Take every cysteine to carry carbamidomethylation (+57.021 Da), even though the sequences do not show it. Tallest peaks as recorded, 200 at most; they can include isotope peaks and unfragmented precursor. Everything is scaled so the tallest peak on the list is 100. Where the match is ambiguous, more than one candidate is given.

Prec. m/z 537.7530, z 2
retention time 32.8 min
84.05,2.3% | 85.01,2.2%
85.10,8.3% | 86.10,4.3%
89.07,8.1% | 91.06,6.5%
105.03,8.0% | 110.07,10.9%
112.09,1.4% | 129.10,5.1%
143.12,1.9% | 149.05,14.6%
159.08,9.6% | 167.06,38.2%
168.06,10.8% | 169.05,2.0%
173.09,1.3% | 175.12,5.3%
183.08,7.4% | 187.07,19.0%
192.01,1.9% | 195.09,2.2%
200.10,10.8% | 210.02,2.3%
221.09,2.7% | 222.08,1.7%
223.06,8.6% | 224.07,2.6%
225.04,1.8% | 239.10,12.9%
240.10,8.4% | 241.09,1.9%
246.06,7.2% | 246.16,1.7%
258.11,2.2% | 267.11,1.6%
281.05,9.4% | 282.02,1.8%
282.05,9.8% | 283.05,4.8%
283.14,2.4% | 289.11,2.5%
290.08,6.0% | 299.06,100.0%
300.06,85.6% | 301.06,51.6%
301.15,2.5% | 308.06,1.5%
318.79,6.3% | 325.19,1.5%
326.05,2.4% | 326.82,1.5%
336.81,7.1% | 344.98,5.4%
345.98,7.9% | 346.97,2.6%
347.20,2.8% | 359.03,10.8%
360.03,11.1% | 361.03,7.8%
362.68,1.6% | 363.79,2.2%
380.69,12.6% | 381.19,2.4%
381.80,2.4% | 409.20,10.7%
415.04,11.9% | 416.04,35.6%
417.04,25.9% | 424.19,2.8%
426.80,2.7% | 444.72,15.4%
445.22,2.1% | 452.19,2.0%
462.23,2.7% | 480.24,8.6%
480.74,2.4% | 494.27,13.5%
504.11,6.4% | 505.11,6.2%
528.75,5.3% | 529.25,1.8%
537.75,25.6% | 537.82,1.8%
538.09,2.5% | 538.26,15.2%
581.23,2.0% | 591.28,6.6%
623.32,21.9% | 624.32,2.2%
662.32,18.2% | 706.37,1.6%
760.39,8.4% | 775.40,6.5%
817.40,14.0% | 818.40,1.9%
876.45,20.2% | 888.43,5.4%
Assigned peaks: 175.12 [y1+], 347.20 [y3+], 494.27 [y4+], 623.32 [y5+], 760.39 [y6+], 380.69 [y6++], 817.40 [y7+], 409.20 [y7++], 888.43 [y8+], 444.72 [y8++], 480.24 [y9++], 187.07 [b2+], 258.11 [b3+], 452.19 [b5+], 581.23 [b6+], 159.08 [a2+], 424.19 [a5+], 528.75 [precursor-H2O++], 537.75 [precursor++], 200.10 [int. AAG], 84.05 [imm E-H2O], 110.07 [imm H], 112.09 [imm R-NH3], 381.19 [y6++ 13C], 445.22 [y8++ 13C], 480.74 [y9++ 13C], 538.26 [precursor++ 13C], 624.32 [y5+ 13C], 818.40 [y7+ 13C]
Ranking:
1. DAAGHEFATR, high
Modifications: none
Formula: C45H67N15O16
Bonds covered: 8 of 9
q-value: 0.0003
Source protein: 40S ribosomal protein S4 (Tc00.1047053509683.117, Q4D5P4)
Organism: Trypanosoma cruzi
Precursor neutral mass: 1073.491 Da

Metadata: The study's record names Leishmania tarentolae and Trypanosoma cruzi strain CL Brener. Digestion of the proteins employed trypsin. The instrument was Q Exactive.